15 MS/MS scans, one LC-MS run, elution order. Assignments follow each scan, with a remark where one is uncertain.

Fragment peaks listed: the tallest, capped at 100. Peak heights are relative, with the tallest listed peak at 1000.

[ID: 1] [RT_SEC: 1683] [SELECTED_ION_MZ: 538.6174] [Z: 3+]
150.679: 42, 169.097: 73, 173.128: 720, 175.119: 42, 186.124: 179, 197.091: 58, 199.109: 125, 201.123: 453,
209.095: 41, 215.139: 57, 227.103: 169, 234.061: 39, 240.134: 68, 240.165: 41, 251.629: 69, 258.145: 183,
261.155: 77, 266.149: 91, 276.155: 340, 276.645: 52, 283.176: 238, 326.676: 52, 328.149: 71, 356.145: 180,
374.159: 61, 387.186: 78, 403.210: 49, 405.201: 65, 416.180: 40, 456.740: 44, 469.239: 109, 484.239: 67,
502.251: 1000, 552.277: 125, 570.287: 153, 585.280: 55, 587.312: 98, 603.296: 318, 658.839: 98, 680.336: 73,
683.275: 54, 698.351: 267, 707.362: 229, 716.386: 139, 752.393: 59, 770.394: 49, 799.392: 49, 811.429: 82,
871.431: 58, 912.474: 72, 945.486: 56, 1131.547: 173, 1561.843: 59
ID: VTPK(cam)GETQLTPEEK (prob. 0.75)
Measured neutral mass: 1612.830 Da
Annotation: a2 (173.128), int(TP) (199.109), b2 (201.123), int(LT) (215.139), int(PE) (227.103), y4²⁺ (251.629), y2-H2O (258.145), y2 (276.155), int(PK(cam)) (283.176), int(TPE) (328.149), int(PEE) (356.145), y3-H2O (387.186), y3 (405.201), int(GETQ) (416.180), int(PK(cam)GE) (469.239), y4-H2O (484.239), y4 (502.251), int(PK(cam)GET) (570.287), y5-H2O (585.280), y5 (603.296), y11²⁺ (658.839), y12-H2O²⁺ (698.351), y12²⁺ (707.362), y6 (716.386), b7-H2O (752.393), b7 (770.394), y8 (945.486), y10 (1131.547)

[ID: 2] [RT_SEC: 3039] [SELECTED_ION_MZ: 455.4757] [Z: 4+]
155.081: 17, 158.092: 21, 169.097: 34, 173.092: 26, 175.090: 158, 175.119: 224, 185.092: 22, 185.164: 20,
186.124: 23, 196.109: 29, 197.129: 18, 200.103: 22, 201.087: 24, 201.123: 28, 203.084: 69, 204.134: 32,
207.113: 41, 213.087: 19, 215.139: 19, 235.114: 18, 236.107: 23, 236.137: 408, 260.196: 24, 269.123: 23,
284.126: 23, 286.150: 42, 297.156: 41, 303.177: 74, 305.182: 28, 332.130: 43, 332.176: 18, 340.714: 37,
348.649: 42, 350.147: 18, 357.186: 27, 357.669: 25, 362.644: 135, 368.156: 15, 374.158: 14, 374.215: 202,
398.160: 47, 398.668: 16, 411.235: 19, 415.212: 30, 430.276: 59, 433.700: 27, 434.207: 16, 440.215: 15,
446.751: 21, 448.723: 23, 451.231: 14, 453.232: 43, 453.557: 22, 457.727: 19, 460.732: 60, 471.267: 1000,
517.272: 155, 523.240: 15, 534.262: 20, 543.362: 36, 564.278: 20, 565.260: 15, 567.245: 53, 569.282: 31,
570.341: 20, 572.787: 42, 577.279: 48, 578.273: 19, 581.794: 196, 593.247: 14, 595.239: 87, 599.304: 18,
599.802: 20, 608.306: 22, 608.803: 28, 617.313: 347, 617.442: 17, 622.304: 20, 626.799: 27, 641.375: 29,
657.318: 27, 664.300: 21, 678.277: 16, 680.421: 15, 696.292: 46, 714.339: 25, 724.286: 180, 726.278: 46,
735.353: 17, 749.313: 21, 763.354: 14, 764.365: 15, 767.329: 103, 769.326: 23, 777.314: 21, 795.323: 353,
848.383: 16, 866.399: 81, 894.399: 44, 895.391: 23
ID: not identified
Measured neutral mass: 1817.874 Da

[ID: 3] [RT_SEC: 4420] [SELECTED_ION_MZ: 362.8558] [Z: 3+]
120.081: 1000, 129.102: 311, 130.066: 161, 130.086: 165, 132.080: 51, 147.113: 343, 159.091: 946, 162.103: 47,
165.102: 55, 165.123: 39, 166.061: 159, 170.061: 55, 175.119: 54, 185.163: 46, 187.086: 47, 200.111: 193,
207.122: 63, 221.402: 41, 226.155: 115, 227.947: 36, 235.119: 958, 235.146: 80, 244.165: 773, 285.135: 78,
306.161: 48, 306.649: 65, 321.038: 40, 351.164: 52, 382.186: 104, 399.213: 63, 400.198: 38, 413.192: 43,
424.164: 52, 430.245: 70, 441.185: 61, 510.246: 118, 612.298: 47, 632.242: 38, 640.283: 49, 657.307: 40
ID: PHFQFWPK (prob. 0.99)
Measured neutral mass: 1085.546 Da
Annotation: F immonium (120.081), y1-H2O (129.102), y1-NH3 (130.086), y1 (147.113), W immonium (159.091), a2 (207.122), y2-H2O (226.155), b2 (235.119), y2 (244.165), int(HF) (285.135), b3 (382.186), b6-H2O²⁺ (413.192), y3 (430.245), b4 (510.246), b5-NH3 (640.283), b5 (657.307)

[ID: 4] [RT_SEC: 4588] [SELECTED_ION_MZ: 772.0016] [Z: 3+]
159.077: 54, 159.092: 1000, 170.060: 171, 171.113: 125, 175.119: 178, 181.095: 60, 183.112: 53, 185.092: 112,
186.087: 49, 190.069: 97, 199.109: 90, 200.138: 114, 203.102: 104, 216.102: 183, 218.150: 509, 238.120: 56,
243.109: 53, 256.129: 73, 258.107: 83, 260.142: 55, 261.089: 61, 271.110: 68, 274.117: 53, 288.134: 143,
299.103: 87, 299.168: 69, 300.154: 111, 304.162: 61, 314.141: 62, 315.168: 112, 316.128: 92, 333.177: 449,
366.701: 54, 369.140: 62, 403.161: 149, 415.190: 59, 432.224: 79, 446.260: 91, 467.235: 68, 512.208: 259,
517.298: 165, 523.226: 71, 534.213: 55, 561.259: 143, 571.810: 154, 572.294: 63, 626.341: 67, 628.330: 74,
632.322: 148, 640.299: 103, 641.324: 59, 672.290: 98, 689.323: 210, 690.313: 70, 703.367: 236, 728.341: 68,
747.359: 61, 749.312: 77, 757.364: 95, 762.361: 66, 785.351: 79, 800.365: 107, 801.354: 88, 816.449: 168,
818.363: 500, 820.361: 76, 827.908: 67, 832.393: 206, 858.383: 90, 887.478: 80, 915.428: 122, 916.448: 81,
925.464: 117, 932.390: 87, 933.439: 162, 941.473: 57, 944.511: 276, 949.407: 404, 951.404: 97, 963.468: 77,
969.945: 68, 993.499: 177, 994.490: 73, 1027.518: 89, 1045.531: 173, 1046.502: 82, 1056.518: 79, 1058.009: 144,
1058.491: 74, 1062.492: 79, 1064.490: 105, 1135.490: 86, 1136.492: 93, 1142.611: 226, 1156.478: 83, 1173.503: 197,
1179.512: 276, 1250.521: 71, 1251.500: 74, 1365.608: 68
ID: LGEVHD(-h2o)GAATMDWMEQEQER (prob. 0.40); else IGEVHD(-h2o)GAATMDWMEQEQER (prob. 0.40)
Measured neutral mass: 2312.983 Da
Annotation (top candidate): W immonium (159.092), b2 (171.113), y1 (175.119), b3 (300.154), y2 (304.162), y3-NH3 (415.190), y3 (432.224), y4 (561.259), y5-NH3 (672.290), y5 (689.323), b7 (690.313), y6-H2O (800.365), y6 (818.363), b9 (832.393), b10-H2O (915.428), y7-NH3 (932.390), b10 (933.439), y7 (949.407), b11 (1064.490), y8 (1135.490), y8 13C (1136.492), b12 (1179.512), y9 (1250.521), b13 (1365.608)

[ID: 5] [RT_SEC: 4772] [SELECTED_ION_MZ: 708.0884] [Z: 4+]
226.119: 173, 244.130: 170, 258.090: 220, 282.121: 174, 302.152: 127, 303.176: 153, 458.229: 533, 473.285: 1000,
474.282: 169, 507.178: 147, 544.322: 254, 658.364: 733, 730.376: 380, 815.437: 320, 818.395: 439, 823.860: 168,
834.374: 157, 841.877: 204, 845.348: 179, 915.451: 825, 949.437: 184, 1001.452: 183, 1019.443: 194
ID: EDFDKPMVGIAN(deam)GHSTITPC(cam)NAGLQR (prob. 0.90)
Measured neutral mass: 2828.324 Da
Annotation: int(DK) (244.130), int(PC(cam)) (258.090), int(GHS) (282.121), y2 (303.176), y8²⁺ (458.229), y4 (473.285), b4 (507.178), y5 (544.322), y6 (658.364), y7 (818.395), b16-H2O²⁺ (841.877), b7-H2O (845.348), y8 (915.451), b18-NH3²⁺ (949.437), b9-H2O (1001.452), b9 (1019.443)

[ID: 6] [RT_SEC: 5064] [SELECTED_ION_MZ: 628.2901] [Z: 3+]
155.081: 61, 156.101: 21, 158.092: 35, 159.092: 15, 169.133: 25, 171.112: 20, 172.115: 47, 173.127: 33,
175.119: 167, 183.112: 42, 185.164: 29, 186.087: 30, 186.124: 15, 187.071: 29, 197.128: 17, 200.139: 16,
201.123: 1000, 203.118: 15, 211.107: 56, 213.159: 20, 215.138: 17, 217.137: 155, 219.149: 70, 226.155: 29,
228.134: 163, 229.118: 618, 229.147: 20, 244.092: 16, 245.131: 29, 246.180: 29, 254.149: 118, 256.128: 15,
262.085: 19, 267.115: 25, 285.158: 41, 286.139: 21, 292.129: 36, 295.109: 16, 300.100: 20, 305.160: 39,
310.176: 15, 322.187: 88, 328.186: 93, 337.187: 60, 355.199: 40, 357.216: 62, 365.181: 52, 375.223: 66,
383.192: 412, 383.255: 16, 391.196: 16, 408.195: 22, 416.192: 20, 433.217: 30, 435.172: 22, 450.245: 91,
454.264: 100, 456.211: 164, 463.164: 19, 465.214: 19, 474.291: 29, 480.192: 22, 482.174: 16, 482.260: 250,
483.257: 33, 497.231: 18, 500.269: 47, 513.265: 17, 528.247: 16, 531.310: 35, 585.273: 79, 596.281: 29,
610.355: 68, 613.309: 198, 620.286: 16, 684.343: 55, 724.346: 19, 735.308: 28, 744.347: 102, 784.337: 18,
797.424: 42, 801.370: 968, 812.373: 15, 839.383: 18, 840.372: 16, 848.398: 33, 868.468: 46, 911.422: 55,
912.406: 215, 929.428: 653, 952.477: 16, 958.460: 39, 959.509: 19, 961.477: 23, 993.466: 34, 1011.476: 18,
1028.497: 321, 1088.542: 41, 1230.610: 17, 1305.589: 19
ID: MLGEFGC(cam)GYALVGHSER (prob. 0.90)
Measured neutral mass: 1881.848 Da | Termini: one end was not made by the enzyme
Annotation: y1-NH3 (158.092), y1 (175.119), a2 (217.137), b2 (245.131), y3 (391.196), y4 (528.247), y5 (585.273), y6 (684.343), y7 (797.424), y8 (868.468), y10 (1088.542), y12 (1305.589)

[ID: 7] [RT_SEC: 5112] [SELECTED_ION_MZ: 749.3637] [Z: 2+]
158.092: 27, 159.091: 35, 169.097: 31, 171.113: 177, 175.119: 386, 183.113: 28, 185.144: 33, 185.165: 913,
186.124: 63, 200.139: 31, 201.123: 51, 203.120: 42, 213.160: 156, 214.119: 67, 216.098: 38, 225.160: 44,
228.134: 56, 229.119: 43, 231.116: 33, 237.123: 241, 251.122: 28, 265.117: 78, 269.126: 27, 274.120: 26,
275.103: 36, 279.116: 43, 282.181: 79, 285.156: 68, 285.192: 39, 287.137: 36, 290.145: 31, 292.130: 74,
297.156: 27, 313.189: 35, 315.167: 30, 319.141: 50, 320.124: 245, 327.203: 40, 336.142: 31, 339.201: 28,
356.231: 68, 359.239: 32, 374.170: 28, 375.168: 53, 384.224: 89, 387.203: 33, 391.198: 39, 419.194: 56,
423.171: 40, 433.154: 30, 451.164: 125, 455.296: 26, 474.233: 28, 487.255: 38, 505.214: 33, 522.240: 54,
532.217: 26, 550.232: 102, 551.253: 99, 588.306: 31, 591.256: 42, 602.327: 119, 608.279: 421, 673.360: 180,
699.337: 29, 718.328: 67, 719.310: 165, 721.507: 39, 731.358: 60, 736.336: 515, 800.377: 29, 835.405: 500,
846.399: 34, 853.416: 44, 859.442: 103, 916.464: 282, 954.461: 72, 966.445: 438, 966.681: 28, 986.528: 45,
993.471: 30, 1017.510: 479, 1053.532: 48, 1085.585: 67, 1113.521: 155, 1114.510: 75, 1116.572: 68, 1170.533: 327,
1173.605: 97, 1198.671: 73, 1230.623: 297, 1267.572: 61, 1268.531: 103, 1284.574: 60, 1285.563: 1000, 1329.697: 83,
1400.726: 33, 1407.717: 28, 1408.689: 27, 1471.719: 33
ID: VIN(deam)GFMVQGGGFDR (prob. 0.85); else VINGFMVQGGGFDR picked at isotope +1 (prob. 0.10)
Measured neutral mass: 1496.713 Da
Annotation (top candidate): y1-NH3 (158.092), y1 (175.119), a2 (185.165), int(VQ-CO) (200.139), int(IN(deam)-CO) (201.123), int(MV-CO) (203.120), b2 (213.160), int(VQ) (228.134), int(IN(deam)) (229.119), int(MV) (231.116), int(FM-CO) (251.122), int(FM) (279.116), int(VQG) (285.156), y2 (290.145), int(GGGF) (319.141), int(N(deam)GF) (320.124), int(N(deam)GFM) (451.164), y5 (551.253), y6-NH3 (591.256), y6 (608.279), y7-H2O (718.328), y7-NH3 (719.310), y7 (736.336), y8 (835.405), y9 (966.445), y10 (1113.521), y11 (1170.533), y12-NH3 (1268.531), y12 (1285.563)

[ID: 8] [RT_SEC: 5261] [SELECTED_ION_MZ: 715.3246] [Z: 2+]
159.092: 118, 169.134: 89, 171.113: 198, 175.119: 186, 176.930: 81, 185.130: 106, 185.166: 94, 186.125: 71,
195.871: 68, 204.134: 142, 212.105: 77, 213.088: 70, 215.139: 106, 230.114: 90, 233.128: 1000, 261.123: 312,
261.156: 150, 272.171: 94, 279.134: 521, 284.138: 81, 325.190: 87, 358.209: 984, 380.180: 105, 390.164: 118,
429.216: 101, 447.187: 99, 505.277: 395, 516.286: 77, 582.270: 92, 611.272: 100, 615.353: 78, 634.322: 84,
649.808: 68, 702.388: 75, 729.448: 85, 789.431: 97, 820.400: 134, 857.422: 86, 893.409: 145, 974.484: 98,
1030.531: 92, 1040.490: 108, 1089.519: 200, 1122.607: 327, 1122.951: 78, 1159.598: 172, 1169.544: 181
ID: PYEGYWEFPGGK (prob. 0.99)
Measured neutral mass: 1428.635 Da
Annotation: W immonium (159.092), y2-H2O (186.125), y2 (204.134), a2 (233.128), b2 (261.123), y3 (261.156), y4 (358.209), b3 (390.164), b4 (447.187), y5 (505.277), y6 (634.322), y7 (820.400), y9 (1040.490)

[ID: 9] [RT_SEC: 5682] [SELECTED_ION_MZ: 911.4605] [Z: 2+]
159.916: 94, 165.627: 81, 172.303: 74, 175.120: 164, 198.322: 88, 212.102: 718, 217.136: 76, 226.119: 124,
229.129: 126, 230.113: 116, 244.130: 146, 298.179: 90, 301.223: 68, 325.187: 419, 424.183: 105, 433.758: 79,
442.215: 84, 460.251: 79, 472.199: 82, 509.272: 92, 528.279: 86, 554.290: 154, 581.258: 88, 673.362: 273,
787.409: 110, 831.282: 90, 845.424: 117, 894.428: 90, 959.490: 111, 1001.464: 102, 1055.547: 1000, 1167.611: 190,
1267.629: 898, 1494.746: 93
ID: TGAPNLPDPLGDNVVGER picked at isotope +1 (prob. 0.90)
Measured neutral mass: 1820.906 Da (M+1 peak)
Annotation: y1 (175.120), b3-H2O (212.102), int(GAP) (226.119), b3 (230.113), int(PNL) (325.187), b5-NH3 (424.183), y4 (460.251), y10²⁺ (528.279), b6 (554.290), y6 (673.362), y15-H2O²⁺ (787.409), y8 (845.424), b10-NH3 (959.490), y10 (1055.547), y12 (1267.629), y14 (1494.746)

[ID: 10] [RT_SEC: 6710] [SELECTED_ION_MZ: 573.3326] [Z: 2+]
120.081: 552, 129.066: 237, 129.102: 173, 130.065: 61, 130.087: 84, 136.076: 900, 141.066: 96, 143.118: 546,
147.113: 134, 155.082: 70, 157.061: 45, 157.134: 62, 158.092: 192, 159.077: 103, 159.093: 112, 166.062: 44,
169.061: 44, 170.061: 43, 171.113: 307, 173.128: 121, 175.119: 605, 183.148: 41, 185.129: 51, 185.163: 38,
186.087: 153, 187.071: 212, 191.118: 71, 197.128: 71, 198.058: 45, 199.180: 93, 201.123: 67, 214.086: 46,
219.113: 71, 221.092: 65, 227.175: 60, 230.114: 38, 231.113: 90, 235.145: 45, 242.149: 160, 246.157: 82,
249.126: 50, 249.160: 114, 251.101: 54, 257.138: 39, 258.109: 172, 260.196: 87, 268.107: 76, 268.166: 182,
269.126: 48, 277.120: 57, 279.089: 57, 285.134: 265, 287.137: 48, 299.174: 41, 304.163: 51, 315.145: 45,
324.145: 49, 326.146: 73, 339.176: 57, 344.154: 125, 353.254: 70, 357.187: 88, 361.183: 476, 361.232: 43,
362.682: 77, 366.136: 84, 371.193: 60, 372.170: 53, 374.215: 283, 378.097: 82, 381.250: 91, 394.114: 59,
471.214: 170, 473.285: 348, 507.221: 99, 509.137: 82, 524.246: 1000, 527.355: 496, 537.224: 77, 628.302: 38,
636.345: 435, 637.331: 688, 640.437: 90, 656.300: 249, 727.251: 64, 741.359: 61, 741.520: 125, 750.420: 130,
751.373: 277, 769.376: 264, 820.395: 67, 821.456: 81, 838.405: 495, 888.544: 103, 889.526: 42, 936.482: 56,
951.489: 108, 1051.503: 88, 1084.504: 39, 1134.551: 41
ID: AGEFTLPGLLK (prob. 0.80)
Measured neutral mass: 1144.651 Da
Annotation: F immonium (120.081), b2 (129.066), y1-H2O (129.102), y1-NH3 (130.087), y1 (147.113), a3 (230.114), b3 (258.109), y2 (260.196), y5 (527.355), y6 (640.437)

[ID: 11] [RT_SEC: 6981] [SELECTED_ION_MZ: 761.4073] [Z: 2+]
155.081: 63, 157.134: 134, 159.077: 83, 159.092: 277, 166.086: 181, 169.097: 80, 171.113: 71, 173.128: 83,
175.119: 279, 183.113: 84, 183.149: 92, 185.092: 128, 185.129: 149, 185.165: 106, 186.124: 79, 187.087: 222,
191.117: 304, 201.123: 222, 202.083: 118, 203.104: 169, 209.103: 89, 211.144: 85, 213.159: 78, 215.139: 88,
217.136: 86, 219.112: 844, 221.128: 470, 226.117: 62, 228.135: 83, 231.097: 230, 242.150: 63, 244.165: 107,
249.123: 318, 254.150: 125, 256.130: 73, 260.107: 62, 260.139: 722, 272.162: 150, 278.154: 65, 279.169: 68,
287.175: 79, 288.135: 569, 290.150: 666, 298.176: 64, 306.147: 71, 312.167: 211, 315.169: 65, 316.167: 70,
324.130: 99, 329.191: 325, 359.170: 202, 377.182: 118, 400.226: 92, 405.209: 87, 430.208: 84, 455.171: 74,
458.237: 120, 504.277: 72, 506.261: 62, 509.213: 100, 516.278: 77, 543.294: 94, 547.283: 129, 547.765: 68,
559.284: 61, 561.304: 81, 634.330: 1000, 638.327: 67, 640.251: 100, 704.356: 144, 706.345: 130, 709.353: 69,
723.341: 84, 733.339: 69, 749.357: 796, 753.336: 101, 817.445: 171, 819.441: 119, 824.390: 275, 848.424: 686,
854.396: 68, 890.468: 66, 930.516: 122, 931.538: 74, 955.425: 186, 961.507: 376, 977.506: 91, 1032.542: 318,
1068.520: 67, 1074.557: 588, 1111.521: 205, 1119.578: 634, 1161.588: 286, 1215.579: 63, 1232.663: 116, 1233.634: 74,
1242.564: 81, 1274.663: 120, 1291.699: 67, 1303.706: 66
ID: FAALSALVN(deam)SFAPGR (prob. 0.99)
Measured neutral mass: 1520.800 Da
Annotation: y1 (175.119), a2 (191.117), b2 (219.112), int(APG) (226.117), int(ALS-H2O) (254.150), int(ALS) (272.162), int(SFA-H2O) (288.135), b3 (290.150), int(SFA) (306.147), y3-NH3 (312.167), int(FAP) (316.167), y3 (329.191), y4 (400.226), b6-H2O (543.294), b6 (561.304), y6 (634.330), y7 (749.357), y8 (848.424), y9 (961.507), y10 (1032.542), y11 (1119.578), y12 (1232.663), y13 (1303.706)

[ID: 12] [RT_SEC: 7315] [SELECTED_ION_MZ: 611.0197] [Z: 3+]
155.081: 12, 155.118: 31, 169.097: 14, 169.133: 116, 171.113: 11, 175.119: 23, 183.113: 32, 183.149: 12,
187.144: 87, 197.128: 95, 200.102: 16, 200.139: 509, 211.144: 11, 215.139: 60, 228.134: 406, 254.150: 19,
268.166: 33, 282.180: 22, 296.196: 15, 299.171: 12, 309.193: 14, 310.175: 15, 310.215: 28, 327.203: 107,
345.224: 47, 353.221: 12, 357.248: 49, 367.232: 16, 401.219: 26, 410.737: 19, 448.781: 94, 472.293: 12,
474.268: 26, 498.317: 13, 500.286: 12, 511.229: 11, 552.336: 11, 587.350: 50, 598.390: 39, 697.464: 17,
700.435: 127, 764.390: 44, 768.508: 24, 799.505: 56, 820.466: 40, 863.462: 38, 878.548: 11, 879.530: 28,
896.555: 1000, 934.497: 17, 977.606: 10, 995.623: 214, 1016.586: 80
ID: DVLHGIEVAQAVGLAPIK picked at isotope +1 (prob. 0.85)
Measured neutral mass: 1830.037 Da (M+1 peak)
Annotation: int(AVG) (228.134), int(LAP) (282.180), int(VAQ) (299.171), b3-H2O (310.175), y3 (357.248), y9²⁺ (448.781), y6 (598.390), y7 (697.464), b7 (764.390), b8 (863.462), y9-NH3 (879.530), y9 (896.555), b9 (934.497)

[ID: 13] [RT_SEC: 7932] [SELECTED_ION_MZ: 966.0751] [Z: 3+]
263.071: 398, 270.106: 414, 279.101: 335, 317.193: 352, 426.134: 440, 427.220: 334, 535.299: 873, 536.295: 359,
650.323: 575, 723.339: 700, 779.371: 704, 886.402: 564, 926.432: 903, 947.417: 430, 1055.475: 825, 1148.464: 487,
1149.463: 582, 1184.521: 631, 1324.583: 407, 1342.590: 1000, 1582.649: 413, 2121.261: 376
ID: GLSHDNVYDM(ox)FEEGTEEFEDAFAAR picked at isotope +1 (prob. 0.90)
Measured neutral mass: 2895.203 Da (M+1 peak)
Annotation: int(DM(ox)) (263.071), y3 (317.193), int(YDM(ox)) (426.134), y5 (535.299), y6 (650.323), b7 (723.339), y7 (779.371), b8 (886.402), y8 (926.432), y9 (1055.475), b10 (1148.464), b10 13C (1149.463), y10 (1184.521), y12-H2O (1324.583), y12 (1342.590), y14-H2O (1582.649)

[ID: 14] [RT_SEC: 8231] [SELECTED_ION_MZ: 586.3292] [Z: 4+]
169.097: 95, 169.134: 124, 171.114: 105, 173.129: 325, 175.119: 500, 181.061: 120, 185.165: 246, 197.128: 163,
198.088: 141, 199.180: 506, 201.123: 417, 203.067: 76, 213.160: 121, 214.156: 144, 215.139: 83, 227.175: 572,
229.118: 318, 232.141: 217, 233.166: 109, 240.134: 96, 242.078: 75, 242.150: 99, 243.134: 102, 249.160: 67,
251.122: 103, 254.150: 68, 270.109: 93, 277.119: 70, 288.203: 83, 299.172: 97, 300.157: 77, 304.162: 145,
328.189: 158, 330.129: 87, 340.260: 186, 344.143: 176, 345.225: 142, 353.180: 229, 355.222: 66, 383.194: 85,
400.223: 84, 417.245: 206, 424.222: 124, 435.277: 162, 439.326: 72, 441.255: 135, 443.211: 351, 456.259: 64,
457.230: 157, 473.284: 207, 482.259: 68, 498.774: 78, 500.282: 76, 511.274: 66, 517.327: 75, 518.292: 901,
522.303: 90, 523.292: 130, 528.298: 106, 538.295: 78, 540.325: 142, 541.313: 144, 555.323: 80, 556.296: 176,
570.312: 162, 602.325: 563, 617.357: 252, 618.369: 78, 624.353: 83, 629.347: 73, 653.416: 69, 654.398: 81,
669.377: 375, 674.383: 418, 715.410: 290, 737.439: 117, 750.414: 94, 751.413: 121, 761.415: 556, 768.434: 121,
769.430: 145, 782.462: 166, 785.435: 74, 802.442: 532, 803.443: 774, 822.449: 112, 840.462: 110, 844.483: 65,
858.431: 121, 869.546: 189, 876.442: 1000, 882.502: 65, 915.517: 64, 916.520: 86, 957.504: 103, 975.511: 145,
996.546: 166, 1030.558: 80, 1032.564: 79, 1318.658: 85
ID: GNLSGRILLVDDLVDSGVTLER picked at isotope +1 (prob. 0.85); else GN(deam)LSGRILLVDDLVDSGVTLER (prob. 0.05)
Measured neutral mass: 2341.288 Da (M+1 peak)
Annotation (top candidate): y1 (175.119), y2 (304.162), int(LVD) (328.189), int(VDD) (330.129), int(ILL) (340.260), int(DDL) (344.143), y3-NH3 (400.223), y3 (417.245), int(ILLV) (439.326), int(LVDD) (443.211), y4-H2O (500.282), y4 (518.292), y5 (617.357), y6 (674.383), y7 (761.415), y15²⁺ (822.449), y8-H2O (858.431), y8 (876.442), y9-H2O (957.504), y9 (975.511), y12 (1318.658)

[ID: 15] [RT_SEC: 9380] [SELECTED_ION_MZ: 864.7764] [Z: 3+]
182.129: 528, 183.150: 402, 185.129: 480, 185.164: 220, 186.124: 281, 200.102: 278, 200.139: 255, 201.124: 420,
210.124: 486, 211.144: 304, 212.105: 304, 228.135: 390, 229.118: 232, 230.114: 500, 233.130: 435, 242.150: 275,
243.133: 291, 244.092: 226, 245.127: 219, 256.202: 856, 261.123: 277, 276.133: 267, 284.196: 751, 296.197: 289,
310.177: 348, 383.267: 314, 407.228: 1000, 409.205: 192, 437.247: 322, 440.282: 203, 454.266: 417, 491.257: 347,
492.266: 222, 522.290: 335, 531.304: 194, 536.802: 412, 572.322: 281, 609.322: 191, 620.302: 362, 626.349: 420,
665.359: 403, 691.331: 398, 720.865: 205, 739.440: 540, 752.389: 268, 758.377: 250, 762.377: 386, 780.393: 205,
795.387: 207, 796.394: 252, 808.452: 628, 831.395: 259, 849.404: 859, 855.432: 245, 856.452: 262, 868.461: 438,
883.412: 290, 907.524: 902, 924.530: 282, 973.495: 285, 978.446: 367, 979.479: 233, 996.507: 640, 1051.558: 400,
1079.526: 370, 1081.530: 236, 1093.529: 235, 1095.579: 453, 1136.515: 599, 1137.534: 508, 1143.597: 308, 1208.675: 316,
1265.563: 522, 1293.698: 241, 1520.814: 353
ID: (cam)-ILVDQLSVFAALEGTESAAEAASSR (prob. 0.50)
Measured neutral mass: 2591.307 Da
Annotation: int(SAA-H2O) (212.105), int(SAA) (230.114), y2-NH3 (245.127), a2 (256.202), b2 (284.196), b3 (383.267), y5 (491.257), b5-NH3 (609.322), y6 (620.302), b5 (626.349), y7 (691.331), b6 (739.440), y8 (762.377), b7-H2O (808.452), y9-H2O (831.395), y9 (849.404), b8-H2O (907.524), y10 (978.446), y12 (1136.515), y13 (1265.563)

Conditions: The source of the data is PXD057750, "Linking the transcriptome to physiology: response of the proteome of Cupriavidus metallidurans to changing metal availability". The sample is from Cupriavidus metallidurans CH34. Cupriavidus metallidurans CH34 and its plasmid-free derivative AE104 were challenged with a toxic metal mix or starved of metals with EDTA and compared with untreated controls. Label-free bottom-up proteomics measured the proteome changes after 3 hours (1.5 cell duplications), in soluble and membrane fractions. Sample conditions: medium: Tris-buffered mineral salt medium with sodium gluconate. The peptides result from digestion with trypsin. Fragmentation was carried out by HCD, with Orbitrap Exploris 480 as the instrument.